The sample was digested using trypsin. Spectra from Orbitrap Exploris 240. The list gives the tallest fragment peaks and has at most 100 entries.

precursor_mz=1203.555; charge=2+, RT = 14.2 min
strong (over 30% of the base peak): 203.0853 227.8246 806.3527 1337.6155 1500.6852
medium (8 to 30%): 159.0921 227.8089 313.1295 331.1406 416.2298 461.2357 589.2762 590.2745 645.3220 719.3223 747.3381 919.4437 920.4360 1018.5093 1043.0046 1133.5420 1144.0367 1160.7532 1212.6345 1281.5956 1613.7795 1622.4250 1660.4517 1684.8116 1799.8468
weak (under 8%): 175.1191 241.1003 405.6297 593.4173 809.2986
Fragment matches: {"y5": 461.2357, "y6 +E": 590.2745, "y7 +E": 719.3223, "y8 +S": 806.3527, "y9 +I": 919.4437, "y10 +V": 1018.5093, "y11 +D": 1133.5420, "y13 +GF": 1337.6155, "y14 +Y": 1500.6852, "y15 +L": 1613.7795, "y16 +A": 1684.8116, "y17 +D": 1799.8468, "b3 +WGS": 331.1406, "b3-H2O": 313.1295, "b5-H2O": 589.2762, "immonium W": 159.0921}
First choice: WGSLYDALYGFDVISEEGGAEK
How sure: 0.99
PTMs: none
Formula: C110H156N24O37
Calculated mass: 2405.1063 Da
Explained intensity: 48%
Backbone bonds with an ion: 13 of 21
Measured neutral mass: 2405.095 Da
Stretches of unproven order: W1-S3, L4-Y5, G10-F11, G18-K22